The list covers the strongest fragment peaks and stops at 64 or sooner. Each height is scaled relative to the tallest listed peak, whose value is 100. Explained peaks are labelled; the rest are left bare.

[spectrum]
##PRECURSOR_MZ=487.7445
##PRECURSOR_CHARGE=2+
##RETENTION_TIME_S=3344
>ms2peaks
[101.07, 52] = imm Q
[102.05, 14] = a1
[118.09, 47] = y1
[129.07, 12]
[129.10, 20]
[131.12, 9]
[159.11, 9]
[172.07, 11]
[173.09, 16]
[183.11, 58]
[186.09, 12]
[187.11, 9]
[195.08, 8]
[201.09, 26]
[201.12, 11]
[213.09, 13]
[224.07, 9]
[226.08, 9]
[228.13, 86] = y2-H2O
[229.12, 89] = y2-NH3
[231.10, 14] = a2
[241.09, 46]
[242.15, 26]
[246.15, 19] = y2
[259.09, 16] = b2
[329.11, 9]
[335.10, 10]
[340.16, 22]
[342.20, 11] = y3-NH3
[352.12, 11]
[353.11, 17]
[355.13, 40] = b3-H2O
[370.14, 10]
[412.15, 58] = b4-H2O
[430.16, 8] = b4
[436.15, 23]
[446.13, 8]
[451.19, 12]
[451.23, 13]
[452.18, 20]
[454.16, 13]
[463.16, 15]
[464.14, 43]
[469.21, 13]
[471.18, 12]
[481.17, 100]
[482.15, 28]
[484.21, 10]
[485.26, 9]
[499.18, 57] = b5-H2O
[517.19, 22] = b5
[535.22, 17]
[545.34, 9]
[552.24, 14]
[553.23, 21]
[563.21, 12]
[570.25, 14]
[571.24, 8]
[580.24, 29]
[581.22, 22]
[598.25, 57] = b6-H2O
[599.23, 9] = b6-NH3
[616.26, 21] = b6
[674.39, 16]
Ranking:
  EENGSVLQV (secure)
Molecular formula: C40H67N11O17 | Error: +2.9 ppm | Explained intensity: 42% | Protein match: N-sulphoglucosamine sulphohydrolase (SGSH, P51688) | Position in protein: 140-148 | Neutral mass: 973.474 Da | Residues the ladder does not order: N3-G4

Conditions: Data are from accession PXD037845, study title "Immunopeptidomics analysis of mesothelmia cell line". Sample source (organism): Homo sapiens. No protease was added before measurement. Data acquired on Orbitrap Fusion.